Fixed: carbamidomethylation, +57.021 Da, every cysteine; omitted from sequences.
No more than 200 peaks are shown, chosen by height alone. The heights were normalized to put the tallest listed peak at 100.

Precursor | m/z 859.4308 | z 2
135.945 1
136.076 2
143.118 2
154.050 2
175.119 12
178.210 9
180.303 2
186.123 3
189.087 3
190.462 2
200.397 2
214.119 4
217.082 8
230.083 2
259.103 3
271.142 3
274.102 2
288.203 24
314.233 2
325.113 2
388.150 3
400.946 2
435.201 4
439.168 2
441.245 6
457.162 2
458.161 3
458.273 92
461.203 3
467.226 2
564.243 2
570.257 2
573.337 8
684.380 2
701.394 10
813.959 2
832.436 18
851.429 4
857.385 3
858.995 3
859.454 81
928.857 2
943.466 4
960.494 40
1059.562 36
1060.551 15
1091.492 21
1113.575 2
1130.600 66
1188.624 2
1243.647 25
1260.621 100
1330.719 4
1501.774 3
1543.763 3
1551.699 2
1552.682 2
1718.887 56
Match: SEGNSLAVQMQGLDLR - 99%
Elemental formula: C70H120N22O26S
Theoretical neutral mass: 1716.8465 Da
Precursor error: +0.3 ppm
Bonds covered: 11 of 15
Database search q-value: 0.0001
Organism: Trichoplusia ni
Order taken from the database: S1-E2, S5-L6, G12-D14
Ions assigned: y1 175.119, a2 189.087, b2 217.082, internal GNS 259.103, b3 274.102, y2 288.203, b4 388.150, b6-H2O 570.257, y5 573.337, y6 701.394, y7 832.436, y8-NH3 943.466, y8 960.494, y9 1059.562, y10-NH3 1113.575, y10 1130.600, y12 1330.719, y14 1501.774

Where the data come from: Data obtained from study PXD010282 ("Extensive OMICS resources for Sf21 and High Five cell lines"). The study's record names Spodoptera frugiperda and Trichoplusia ni. The sample: strain: High Five; material: cells; extract: tryptic peptides, high pH reversed-phase prefractionated; method: MaxQuant Andromeda peak list, HCD FTMS. The enzyme used for digestion was trypsin. Note that fragments of known charge are reported as if singly charged.